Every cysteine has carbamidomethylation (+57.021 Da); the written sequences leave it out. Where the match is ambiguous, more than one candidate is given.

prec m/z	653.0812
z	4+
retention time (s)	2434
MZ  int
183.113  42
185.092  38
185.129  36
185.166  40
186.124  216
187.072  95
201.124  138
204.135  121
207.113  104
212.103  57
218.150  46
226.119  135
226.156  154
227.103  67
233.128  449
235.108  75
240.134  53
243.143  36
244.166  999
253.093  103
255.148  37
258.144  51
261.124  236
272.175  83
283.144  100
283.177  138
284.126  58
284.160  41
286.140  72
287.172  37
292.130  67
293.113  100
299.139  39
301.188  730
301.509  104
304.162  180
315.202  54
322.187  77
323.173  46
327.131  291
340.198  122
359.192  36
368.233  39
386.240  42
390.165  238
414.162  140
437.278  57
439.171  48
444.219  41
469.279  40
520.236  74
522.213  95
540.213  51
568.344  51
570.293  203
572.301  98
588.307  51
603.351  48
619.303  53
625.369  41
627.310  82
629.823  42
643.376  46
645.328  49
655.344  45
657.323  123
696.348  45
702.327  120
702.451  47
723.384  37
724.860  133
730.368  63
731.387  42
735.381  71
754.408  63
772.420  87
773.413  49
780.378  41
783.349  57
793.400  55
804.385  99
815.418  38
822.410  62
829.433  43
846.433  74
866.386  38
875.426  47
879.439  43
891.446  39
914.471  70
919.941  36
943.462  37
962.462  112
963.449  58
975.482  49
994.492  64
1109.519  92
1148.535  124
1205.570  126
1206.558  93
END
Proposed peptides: unknown

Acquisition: Biological source: Streptomyces peucetius subsp. caesius. Biomass lysed in SDS buffer, chloroform-methanol precipitation, RapiGest, DTT/iodoacetamide, trypsin digestion, StageTip C18 desalting; nanoLC (HSS T3 C18) on Q Exactive HF, positive DDA, MaxQuant LFQ. The enzyme used for digestion was trypsin. Tandem mass spectra were obtained on Q Exactive HF by means of HCD fragmentation.